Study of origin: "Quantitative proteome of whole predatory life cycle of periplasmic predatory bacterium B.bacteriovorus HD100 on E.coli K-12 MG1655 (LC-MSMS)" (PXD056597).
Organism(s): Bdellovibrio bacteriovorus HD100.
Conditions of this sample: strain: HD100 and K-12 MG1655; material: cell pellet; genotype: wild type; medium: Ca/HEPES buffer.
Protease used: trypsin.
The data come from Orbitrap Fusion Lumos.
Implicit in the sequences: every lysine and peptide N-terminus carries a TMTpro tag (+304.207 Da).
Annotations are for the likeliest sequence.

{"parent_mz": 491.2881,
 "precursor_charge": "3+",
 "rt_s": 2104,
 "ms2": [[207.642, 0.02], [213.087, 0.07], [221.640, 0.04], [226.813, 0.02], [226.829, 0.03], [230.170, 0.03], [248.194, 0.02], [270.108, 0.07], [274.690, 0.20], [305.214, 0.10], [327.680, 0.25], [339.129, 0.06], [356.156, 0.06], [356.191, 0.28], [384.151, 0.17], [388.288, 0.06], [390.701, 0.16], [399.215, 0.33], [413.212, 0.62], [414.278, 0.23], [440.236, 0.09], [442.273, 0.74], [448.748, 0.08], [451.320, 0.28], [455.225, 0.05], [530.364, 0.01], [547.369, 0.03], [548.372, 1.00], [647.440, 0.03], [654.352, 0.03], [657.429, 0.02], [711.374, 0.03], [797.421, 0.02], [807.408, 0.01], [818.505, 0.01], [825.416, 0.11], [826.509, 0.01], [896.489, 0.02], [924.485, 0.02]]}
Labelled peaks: [(451.320, "y1 +K"), (548.372, "y2 +P"), (274.690, "y2^2"), (647.440, "y3 +V"), (818.505, "y5 +GN"), (442.273, "b1 +H"), (221.640, "b1^2"), (654.352, "b3 +PD"), (327.680, "b3^2"), (711.374, "b4 +G"), (356.191, "b4^2"), (825.416, "b5 +N"), (413.212, "b5^2"), (924.485, "b6 +V"), (530.364, "y2-H2O"), (807.408, "b5-H2O"), (414.278, "a1"), (797.421, "a5"), (896.489, "a6"), (213.087, "internal PD"), (270.108, "internal PDG"), (384.151, "internal PDGN"), (305.214, "cleaved tag")]
Proposed peptides:
- HPDGNVPK (prob. 99%)
Modifications: only the fixed ones
Monoisotopic mass: 1470.8440 Da
Matched intensity: 80%
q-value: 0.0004
Protein match: Methyl-accepting chemotaxis protein (trg, Q6MJZ4)
Neutral mass: 1470.842 Da
Order taken from the database: P2-D3